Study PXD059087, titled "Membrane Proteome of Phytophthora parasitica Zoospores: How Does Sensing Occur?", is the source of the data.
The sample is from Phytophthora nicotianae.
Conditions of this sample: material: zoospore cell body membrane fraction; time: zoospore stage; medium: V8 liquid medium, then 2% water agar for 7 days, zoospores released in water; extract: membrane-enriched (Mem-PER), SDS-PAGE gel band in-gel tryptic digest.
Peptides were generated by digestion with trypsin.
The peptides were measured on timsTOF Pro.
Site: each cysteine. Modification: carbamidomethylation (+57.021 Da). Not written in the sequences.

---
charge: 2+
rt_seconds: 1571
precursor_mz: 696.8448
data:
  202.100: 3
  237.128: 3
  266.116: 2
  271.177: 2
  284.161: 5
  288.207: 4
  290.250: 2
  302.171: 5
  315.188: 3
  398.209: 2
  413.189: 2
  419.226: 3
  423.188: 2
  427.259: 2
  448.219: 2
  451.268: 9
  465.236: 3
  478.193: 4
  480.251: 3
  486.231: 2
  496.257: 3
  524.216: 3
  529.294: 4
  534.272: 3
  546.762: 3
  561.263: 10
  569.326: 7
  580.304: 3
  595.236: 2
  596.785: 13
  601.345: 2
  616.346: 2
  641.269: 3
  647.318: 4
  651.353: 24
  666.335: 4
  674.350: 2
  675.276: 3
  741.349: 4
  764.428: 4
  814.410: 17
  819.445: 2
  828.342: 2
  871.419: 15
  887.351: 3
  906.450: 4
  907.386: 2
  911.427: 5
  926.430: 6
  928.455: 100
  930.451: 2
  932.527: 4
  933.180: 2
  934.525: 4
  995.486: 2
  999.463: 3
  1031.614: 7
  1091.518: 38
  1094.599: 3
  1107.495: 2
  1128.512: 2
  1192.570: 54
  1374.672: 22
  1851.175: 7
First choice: TVTYGGYAEYIR, near certain, 99%
PTMs: none; Mass error: +2.1 ppm; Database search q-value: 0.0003; Neutral mass: 1391.675 Da; Residues whose order the peaks leave open: T1-V2, I11-R12
Fragment ions: 288.207 (y2) | 451.268 (y3) | 580.304 (y4) | 651.353 (y5) | 814.410 (y6) | 871.419 (y7) | 928.455 (y8) | 1091.518 (y9) | 1192.570 (y10) | 596.785 (y10++) | 302.171 (b3) | 465.236 (b4) | 271.177 (y2-NH3) | 911.427 (y8-NH3) | 284.161 (b3-H2O) | 561.263 (b6-H2O)